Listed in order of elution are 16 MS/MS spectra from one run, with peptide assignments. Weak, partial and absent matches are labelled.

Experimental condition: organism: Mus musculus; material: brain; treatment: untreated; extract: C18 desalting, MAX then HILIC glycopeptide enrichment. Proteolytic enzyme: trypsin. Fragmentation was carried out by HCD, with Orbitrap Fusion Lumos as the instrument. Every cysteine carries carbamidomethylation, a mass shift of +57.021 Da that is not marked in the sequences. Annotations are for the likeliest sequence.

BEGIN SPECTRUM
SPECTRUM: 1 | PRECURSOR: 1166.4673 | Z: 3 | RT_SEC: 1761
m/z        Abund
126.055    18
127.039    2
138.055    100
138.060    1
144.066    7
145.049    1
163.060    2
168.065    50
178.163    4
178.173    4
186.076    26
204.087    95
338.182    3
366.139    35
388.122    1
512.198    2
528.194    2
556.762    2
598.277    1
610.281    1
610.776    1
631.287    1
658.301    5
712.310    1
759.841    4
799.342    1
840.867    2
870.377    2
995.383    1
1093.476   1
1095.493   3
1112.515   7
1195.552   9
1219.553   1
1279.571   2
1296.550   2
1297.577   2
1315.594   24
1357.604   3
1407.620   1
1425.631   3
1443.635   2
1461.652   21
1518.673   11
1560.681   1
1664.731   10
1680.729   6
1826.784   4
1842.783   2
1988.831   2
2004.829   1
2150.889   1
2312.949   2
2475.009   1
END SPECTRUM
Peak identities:
HexNAc fragment oxonium: 138.055
HexNAc oxonium: 204.087
HexNAc-2H2O oxonium: 168.065
HexHexNAc oxonium: 366.139
HexNAc-H2O oxonium: 186.076
Y1: 1315.594
Y1+Fuc: 1461.652
Y2: 1518.673
Y2+Fuc: 1664.731
Y0: 1112.515
HexNAc fragment oxonium: 144.066
Y3: 1680.729
Y1^2: 658.301
Y2^2: 759.841
y2: 338.182
Y4: 1842.783
y7: 870.377
HexHexNAcFuc oxonium: 512.198
Hex2HexNAc oxonium: 528.194
Y0^2: 556.762
Y3^2: 840.867
Y5: 2004.829
y4: 598.277
y5: 712.310
y6: 799.342
Best candidate: KNASNMEYR, glycosylated (about 2385 Da of glycan, composition uncertain)
ID confidence: high, 90%

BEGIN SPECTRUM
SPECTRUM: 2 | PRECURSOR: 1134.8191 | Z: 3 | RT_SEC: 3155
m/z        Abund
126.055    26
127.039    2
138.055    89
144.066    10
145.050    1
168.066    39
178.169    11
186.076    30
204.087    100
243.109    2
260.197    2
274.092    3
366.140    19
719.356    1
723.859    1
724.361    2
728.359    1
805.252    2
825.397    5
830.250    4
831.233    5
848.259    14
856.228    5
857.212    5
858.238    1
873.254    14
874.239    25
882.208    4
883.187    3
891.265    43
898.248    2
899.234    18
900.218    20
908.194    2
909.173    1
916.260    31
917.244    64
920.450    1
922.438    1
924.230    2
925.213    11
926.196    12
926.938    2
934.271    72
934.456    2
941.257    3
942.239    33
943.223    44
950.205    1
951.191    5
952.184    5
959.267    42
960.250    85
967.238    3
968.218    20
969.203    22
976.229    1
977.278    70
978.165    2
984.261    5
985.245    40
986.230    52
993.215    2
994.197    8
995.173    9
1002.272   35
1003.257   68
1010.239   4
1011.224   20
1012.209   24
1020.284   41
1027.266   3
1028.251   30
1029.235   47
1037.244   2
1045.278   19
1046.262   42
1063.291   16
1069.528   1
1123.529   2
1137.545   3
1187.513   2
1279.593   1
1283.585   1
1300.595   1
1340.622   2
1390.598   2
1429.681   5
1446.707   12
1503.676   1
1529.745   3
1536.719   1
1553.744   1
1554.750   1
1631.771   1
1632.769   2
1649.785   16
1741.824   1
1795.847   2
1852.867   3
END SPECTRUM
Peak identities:
HexNAc oxonium: 204.087
HexNAc fragment oxonium: 138.055
HexNAc-2H2O oxonium: 168.066
HexNAc-H2O oxonium: 186.076
HexHexNAc oxonium: 366.140
Y1: 1649.785
Y0: 1446.707
HexNAc fragment oxonium: 144.066
Y1^2: 825.397
Y2: 1852.867
b10: 1187.513
Y2^2: 926.938
y2: 260.197
Y0^2 M+1: 724.361
b2: 243.109
Y1+Fuc: 1795.847
y6: 719.356
b11: 1300.595
Y0^2: 723.859
b6: 728.359
b11-17: 1283.585
Best candidate: NQKDEINETDLK with an N-glycan of about 1956 Da, composition not settled
ID confidence: high, 90%

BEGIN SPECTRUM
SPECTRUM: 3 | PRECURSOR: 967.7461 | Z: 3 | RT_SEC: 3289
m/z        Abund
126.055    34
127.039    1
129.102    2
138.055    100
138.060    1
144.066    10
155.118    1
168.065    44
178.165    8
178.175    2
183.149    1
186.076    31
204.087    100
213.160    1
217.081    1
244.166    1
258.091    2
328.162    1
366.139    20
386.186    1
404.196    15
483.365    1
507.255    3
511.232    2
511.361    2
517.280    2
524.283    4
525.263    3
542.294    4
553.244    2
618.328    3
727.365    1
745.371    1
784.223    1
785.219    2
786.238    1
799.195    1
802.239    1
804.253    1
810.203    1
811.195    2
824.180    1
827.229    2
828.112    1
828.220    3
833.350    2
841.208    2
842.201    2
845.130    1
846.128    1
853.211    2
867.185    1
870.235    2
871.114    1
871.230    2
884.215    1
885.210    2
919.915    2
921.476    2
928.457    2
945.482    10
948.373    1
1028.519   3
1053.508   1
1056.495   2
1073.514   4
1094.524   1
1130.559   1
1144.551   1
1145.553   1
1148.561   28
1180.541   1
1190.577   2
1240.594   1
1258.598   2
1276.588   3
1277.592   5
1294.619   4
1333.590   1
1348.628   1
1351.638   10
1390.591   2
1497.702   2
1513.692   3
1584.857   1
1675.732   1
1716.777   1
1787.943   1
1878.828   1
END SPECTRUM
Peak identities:
HexNAc oxonium: 204.087
HexNAc fragment oxonium: 138.055
HexNAc-2H2O oxonium: 168.065
HexNAc-H2O oxonium: 186.076
Y1: 1148.561
HexHexNAc oxonium: 366.139
y3: 404.196
HexNAc fragment oxonium: 144.066
Y2: 1351.638
Y0: 945.482
b6-18: 524.283
Y1+Fuc: 1294.619
b6: 542.294
Y3: 1513.692
y5: 618.328
b6-17: 525.263
y1-18: 129.102
Y2+Fuc: 1497.702
y4: 517.280
internal-PC: 258.091
Y4: 1675.732
b4: 328.162
y3-18: 386.186
Best candidate: GGNVTLPCK plus an N-glycan near 1956 Da; its composition is open
ID confidence: high, 90%

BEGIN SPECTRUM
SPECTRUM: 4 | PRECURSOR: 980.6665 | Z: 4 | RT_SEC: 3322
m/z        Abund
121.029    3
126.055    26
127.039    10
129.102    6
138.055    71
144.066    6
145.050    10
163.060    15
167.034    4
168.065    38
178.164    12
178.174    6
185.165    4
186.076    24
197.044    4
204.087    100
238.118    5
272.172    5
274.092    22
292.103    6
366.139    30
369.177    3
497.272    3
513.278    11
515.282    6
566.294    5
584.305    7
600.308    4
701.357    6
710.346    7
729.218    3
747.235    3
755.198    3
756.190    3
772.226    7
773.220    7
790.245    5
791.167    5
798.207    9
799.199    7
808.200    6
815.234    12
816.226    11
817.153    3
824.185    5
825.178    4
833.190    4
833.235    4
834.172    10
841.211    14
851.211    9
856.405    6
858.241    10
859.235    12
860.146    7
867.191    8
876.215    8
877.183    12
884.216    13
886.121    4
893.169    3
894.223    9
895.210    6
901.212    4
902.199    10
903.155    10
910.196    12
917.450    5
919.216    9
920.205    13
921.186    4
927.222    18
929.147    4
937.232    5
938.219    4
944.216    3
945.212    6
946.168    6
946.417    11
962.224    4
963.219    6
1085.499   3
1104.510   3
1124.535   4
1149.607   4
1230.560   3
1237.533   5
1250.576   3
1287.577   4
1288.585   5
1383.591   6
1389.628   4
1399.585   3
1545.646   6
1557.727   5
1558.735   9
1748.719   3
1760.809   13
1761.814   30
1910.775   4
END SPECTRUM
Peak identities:
HexNAc oxonium: 204.087
HexNAc fragment oxonium: 138.055
HexNAc-2H2O oxonium: 168.065
HexHexNAc oxonium: 366.139
HexNAc-H2O oxonium: 186.076
Y1: 1760.809
y5: 513.278
Y0 M+1: 1558.735
y7: 701.357
HexNAc fragment oxonium: 144.066
y2: 272.172
Y0: 1557.727
a2: 185.165
y6: 600.308
Best candidate: VICTGPNDTSPGSPR carrying about 2362 Da of N-glycan of unsettled composition
ID confidence: high, 90%

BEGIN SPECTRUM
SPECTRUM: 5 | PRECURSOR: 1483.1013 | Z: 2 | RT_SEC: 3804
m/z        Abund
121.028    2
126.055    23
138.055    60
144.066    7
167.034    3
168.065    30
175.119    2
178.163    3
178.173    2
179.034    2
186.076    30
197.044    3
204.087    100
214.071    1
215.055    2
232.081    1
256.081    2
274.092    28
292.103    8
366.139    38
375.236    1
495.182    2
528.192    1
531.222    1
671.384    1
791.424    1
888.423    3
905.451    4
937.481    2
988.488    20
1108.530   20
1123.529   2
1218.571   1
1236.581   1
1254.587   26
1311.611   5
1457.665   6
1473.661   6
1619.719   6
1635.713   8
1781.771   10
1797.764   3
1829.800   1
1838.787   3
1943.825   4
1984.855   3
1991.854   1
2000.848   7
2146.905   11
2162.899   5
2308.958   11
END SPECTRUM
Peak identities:
HexNAc oxonium: 204.087
HexNAc fragment oxonium: 138.055
HexHexNAc oxonium: 366.139
HexNAc-H2O oxonium: 186.076
HexNAc-2H2O oxonium: 168.065
NeuAc-H2O oxonium: 274.092
Y1+Fuc: 1254.587
Y1: 1108.530
Y4: 1635.713
NeuAc oxonium: 292.103
HexNAc fragment oxonium: 144.066
Y3: 1473.661
Y2+Fuc: 1457.665
Y2: 1311.611
Y0: 905.451
Y5: 1797.764
y1: 175.119
Hex2HexNAc oxonium: 528.192
y3: 375.236
b5: 531.222
Best candidate: AMDN[Glycan:HexNAc4Hex5Fuc1NeuAc1]VTVR
ID confidence: high, 90%
Monoisotopic mass: 2964.1786 Da

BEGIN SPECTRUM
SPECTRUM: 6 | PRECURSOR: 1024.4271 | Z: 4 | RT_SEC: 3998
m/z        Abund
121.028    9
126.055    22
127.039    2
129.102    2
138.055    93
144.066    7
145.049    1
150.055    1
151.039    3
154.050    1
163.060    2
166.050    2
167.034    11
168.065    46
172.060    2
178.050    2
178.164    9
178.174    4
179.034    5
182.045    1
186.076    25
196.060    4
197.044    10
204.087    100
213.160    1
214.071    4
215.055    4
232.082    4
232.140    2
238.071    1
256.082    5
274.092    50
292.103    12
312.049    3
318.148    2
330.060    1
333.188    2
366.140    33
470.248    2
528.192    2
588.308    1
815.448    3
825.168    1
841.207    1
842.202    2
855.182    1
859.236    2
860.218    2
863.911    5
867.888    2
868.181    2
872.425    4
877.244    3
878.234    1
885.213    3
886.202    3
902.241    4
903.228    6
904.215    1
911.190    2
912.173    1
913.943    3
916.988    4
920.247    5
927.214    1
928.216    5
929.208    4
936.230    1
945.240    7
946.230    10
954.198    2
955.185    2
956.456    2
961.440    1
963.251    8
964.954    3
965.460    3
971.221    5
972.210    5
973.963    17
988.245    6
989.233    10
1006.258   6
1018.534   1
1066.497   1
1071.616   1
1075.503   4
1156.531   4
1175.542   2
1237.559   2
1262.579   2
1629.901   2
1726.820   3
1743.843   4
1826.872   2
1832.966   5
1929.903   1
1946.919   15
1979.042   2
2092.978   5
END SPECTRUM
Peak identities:
HexNAc oxonium: 204.087
HexNAc fragment oxonium: 138.055
NeuAc-H2O oxonium: 274.092
HexNAc-2H2O oxonium: 168.065
HexHexNAc oxonium: 366.140
HexNAc-H2O oxonium: 186.076
Y1^2: 973.963
Y1: 1946.919
NeuAc oxonium: 292.103
HexNAc fragment oxonium: 144.066
Y1+Fuc: 2092.978
Y2^2: 1075.503
Y0: 1743.843
Y3^2: 1156.531
Y0^2: 872.425
Hex2HexNAc oxonium: 528.192
y4: 470.248
y3: 333.188
Y4^2: 1237.559
y2: 232.140
b2: 213.160
Best candidate: VLTNQESPYQN[Glycan:HexNAc4Hex5Fuc1NeuAc2]HTGR
ID confidence: high, 90%
Monoisotopic mass: 4093.6640 Da

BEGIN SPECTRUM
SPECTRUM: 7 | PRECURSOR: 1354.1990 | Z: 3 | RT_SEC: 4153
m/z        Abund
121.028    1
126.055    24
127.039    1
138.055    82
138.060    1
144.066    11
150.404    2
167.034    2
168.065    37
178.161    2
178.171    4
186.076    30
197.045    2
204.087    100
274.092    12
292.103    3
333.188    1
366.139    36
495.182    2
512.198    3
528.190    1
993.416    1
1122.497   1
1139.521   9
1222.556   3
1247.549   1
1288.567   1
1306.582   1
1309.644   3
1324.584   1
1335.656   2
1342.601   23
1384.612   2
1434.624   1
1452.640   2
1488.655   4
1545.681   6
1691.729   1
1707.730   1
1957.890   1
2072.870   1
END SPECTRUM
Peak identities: nothing assigned
Best candidate: no confident match

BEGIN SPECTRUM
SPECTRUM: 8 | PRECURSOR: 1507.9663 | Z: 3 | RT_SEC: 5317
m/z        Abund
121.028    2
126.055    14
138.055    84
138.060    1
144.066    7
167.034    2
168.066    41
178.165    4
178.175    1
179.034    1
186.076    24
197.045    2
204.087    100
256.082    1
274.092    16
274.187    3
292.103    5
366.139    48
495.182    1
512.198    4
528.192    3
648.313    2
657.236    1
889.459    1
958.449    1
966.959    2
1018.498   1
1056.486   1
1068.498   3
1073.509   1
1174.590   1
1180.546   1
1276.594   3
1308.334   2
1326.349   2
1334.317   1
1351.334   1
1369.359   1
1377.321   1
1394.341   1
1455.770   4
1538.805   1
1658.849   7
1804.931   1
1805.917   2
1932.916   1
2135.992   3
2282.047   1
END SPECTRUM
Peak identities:
HexNAc oxonium: 204.087
HexNAc fragment oxonium: 138.055
HexHexNAc oxonium: 366.139
HexNAc-2H2O oxonium: 168.066
HexNAc-H2O oxonium: 186.076
HexNAc fragment oxonium: 144.066
HexHexNAcFuc oxonium: 512.198
Hex2HexNAc oxonium: 528.192
Y1: 2135.992
Y1^2: 1068.498
y2: 274.187
y5: 648.313
Y0^2: 966.959
y8: 1018.498
Y1+Fuc: 2282.047
y10: 1174.590
y7: 889.459
Y0: 1932.916
Best candidate: SPQSNGTSGVEQICVDVR plus an N-glycan near 2588 Da; its composition is open, taking the precursor as the M+1 isotope peak
ID confidence: high, 90%

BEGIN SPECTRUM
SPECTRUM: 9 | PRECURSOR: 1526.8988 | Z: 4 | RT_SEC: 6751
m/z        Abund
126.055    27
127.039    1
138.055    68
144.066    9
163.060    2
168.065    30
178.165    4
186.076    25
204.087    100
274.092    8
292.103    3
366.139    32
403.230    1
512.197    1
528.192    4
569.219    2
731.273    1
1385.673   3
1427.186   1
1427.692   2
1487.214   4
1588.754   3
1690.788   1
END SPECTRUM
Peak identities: nothing assigned
Best candidate: unidentified

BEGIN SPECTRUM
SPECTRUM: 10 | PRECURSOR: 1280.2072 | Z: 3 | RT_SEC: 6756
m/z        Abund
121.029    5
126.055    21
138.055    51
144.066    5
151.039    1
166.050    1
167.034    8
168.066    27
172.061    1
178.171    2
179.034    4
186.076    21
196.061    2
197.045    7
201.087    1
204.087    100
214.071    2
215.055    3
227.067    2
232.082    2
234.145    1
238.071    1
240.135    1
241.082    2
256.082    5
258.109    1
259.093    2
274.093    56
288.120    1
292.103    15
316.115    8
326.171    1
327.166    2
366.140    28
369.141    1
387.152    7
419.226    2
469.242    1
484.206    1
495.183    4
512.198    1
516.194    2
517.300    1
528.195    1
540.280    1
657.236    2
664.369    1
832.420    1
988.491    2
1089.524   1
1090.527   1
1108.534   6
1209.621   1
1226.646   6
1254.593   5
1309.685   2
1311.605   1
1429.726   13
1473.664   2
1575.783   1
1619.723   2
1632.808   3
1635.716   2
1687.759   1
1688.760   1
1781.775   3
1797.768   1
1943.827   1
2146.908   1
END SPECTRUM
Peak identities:
HexNAc oxonium: 204.087
NeuAc-H2O oxonium: 274.093
HexNAc fragment oxonium: 138.055
HexHexNAc oxonium: 366.140
HexNAc-2H2O oxonium: 168.066
HexNAc-H2O oxonium: 186.076
NeuAc oxonium: 292.103
Y1: 1429.726
Y0: 1226.646
HexNAc fragment oxonium: 144.066
Y2: 1632.808
HexHexNAcNeuAc oxonium: 657.236
Y1+Fuc: 1575.783
Hex2HexNAc oxonium: 528.195
HexHexNAcFuc oxonium: 512.198
y4: 517.300
y5: 664.369
y9^2: 540.280
internal-EQ: 258.109
Best candidate: FINSTFLEQK with an N-glycan of about 2612 Da, composition not settled
ID confidence: high, 90%

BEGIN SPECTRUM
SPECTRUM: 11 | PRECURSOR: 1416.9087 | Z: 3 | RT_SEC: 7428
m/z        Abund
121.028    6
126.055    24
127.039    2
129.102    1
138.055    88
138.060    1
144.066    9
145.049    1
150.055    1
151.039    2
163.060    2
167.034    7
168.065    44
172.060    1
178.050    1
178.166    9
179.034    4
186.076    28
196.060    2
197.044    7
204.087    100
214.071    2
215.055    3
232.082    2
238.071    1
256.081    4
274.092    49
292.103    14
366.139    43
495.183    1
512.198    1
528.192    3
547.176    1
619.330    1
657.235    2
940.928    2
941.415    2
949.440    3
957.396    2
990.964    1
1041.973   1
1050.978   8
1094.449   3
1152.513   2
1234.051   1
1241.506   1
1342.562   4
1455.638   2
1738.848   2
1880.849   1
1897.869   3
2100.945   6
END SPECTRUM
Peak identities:
HexNAc oxonium: 204.087
HexNAc fragment oxonium: 138.055
NeuAc-H2O oxonium: 274.092
HexNAc-2H2O oxonium: 168.065
HexHexNAc oxonium: 366.139
HexNAc-H2O oxonium: 186.076
NeuAc oxonium: 292.103
HexNAc fragment oxonium: 144.066
Y1^2: 1050.978
Y1: 2100.945
y11: 1342.562
Hex2HexNAc oxonium: 528.192
Y0^2: 949.440
y9: 1094.449
Y0: 1897.869
y8: 957.396
Y2^2: 1152.513
HexHexNAcNeuAc oxonium: 657.235
y12: 1455.638
y10: 1241.506
HexHexNAcFuc oxonium: 512.198
y1-18: 129.102
Best candidate: GN[Glycan:HexNAc4Hex5Fuc1NeuAc2]GTLITFHSAFQCCGK
ID confidence: high, 90%
Monoisotopic mass: 4247.6914 Da

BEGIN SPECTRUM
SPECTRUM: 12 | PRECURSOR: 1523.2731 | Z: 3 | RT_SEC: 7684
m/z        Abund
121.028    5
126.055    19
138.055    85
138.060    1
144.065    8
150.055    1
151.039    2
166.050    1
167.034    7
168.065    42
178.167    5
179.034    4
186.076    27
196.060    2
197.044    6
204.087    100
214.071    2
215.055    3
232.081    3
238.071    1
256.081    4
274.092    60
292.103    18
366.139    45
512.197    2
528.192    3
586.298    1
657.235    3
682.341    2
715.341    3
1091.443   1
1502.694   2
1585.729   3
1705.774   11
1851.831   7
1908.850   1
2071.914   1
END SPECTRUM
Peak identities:
HexNAc oxonium: 204.087
HexNAc fragment oxonium: 138.055
NeuAc-H2O oxonium: 274.092
HexHexNAc oxonium: 366.139
HexNAc-2H2O oxonium: 168.065
HexNAc-H2O oxonium: 186.076
NeuAc oxonium: 292.103
Y1: 1705.774
HexNAc fragment oxonium: 144.065
Y1+Fuc: 1851.831
y5: 715.341
HexHexNAcNeuAc oxonium: 657.235
Hex2HexNAc oxonium: 528.192
HexHexNAcFuc oxonium: 512.197
Y0: 1502.694
Y2: 1908.850
y4: 586.298
y8: 1091.443
Best candidate: LLNATCDEYFTR, glycosylated (about 3065 Da of glycan, composition uncertain)
ID confidence: high, 90%

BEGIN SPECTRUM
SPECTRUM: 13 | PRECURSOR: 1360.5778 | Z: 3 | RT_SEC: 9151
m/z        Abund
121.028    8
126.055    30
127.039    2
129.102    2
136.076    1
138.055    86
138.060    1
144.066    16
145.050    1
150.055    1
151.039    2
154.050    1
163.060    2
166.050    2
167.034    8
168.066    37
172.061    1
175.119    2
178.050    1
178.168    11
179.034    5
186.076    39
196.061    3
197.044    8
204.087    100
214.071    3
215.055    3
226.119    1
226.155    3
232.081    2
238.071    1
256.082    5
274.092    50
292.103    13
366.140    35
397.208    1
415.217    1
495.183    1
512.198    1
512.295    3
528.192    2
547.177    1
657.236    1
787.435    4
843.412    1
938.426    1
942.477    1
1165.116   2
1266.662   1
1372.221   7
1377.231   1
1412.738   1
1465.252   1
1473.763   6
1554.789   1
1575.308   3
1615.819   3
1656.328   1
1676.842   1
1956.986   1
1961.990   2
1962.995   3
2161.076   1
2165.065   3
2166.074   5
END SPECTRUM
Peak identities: nothing assigned
Best candidate: unknown

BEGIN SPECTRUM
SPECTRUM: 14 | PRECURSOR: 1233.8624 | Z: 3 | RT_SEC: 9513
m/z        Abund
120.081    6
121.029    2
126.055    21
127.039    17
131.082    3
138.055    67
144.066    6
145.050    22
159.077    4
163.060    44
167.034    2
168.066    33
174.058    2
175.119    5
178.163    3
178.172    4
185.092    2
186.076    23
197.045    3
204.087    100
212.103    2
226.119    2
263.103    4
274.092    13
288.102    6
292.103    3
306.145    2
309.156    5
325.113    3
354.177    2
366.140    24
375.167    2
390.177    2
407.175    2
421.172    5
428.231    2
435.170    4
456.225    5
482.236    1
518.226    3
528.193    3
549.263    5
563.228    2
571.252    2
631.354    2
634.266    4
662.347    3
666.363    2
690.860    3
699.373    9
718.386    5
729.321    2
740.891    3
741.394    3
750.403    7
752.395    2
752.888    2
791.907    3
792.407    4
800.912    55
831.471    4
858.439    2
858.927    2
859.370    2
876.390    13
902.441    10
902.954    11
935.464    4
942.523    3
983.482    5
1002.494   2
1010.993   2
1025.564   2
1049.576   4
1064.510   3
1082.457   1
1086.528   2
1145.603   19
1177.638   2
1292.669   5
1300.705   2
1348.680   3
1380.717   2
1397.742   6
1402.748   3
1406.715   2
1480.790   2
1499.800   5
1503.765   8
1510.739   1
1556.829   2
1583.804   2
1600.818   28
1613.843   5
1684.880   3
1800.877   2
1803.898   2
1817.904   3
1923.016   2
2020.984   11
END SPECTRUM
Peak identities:
HexNAc oxonium: 204.087
HexNAc fragment oxonium: 138.055
HexNAc-2H2O oxonium: 168.066
HexHexNAc oxonium: 366.140
HexNAc-H2O oxonium: 186.076
NeuAc-H2O oxonium: 274.092
b8: 876.390
Y1: 2020.984
y12^2: 699.373
HexNAc fragment oxonium: 144.066
imm F: 120.081
y12: 1397.742
b4: 421.172
internal-PPNF: 456.225
y1: 175.119
internal-PPN: 309.156
b2: 159.077
internal-FD: 263.103
a2: 131.082
Hex2HexNAc oxonium: 528.193
Y0: 1817.904
NeuAc oxonium: 292.103
b5: 518.226
y12-17^2: 690.860
y8: 942.523
b7: 729.321
y12-17: 1380.717
internal-PN: 212.103
b3: 306.145
Y1^2: 1010.993
internal-PPNFPI: 666.363
b8-17: 859.370
b10: 1086.528
Best candidate: SAFDPPNFPICLLGNR with an N-glycan of about 1882 Da, composition not settled
ID confidence: high, 90%

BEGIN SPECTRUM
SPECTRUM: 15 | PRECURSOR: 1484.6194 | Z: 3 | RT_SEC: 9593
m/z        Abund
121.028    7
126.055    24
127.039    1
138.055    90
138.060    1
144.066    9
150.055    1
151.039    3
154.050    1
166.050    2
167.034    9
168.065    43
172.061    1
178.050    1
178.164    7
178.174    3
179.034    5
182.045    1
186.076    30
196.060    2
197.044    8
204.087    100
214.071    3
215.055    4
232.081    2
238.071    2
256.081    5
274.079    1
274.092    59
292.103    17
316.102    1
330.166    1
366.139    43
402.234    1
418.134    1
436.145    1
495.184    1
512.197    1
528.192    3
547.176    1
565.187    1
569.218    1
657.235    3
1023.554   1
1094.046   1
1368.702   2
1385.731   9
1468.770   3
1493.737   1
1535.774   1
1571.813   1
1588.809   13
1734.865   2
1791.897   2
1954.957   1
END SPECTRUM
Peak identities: nothing assigned
Best candidate: none found

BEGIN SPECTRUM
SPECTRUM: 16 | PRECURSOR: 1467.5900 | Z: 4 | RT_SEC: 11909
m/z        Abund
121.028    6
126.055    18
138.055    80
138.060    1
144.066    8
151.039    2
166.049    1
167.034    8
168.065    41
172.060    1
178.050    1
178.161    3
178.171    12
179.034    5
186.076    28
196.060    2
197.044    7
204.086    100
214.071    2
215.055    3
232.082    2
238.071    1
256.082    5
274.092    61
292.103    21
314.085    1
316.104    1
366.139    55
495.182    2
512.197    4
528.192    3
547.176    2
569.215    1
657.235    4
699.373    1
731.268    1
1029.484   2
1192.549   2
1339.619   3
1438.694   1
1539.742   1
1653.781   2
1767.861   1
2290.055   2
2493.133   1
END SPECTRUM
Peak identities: nothing assigned
Best candidate: unassigned